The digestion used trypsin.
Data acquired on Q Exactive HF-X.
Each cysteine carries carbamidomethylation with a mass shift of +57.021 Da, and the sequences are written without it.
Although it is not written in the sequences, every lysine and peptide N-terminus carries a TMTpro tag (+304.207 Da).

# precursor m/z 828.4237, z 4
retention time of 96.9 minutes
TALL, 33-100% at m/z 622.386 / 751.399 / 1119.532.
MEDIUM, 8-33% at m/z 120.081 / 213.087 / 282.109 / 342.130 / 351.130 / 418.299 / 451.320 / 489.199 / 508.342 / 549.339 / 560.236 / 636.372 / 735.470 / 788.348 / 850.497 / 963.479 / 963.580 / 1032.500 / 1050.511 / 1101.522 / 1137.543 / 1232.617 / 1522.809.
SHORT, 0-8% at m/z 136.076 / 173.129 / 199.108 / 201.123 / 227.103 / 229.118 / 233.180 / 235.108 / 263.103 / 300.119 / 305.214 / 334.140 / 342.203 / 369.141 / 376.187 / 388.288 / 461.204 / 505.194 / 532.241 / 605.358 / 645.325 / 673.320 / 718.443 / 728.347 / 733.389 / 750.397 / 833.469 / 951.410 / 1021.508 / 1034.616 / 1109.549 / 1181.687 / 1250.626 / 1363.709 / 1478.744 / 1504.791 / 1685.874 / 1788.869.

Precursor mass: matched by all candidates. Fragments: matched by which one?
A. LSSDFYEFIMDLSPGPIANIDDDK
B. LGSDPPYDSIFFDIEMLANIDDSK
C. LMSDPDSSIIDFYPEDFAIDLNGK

The answer is C, LMSDPDSSIIDFYPEDFAIDLNGK.

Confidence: 0.99
Identified fragments: 451.320 = y1; 508.342 = y2; 622.386 = y3; 735.470 = y4; 850.497 = y5; 963.580 = y6; 1034.616 = y7; 1181.687 = y8; 1522.809 = y11; 1685.874 = y12; 418.299 = b1; 549.339 = b2; 636.372 = b3; 751.399 = b4; 963.479 = b6; 1050.511 = b7; 1137.543 = b8; 1250.626 = b9; 1363.709 = b10; 1478.744 = b11; 1788.869 = b13; 605.358 = y3-NH3; 718.443 = y4-NH3; 833.469 = y5-NH3; 1504.791 = y11-H2O; 733.389 = b4-H2O; 1032.500 = b7-H2O; 1119.532 = b8-H2O; 1232.617 = b9-H2O; 1109.549 = a8; 173.129 = internal SI-CO; 199.108 = internal PE-CO; 201.123 = internal SI; 213.087 = internal DP; 227.103 = internal PE; 229.118 = internal ID; 235.108 = internal DF-CO; 263.103 = internal DF; 282.109 = internal SDP-H2O; 300.119 = internal SDP; 334.140 = internal DFA; 342.130 = internal PED; 342.203 = internal IID; 376.187 = internal IDF; 489.199 = internal PEDF; 505.194 = internal YPED; 560.236 = internal PEDFA; 673.320 = internal PEDFAI; 120.081 = F immonium; 136.076 = Y immonium; 305.214 = intact tag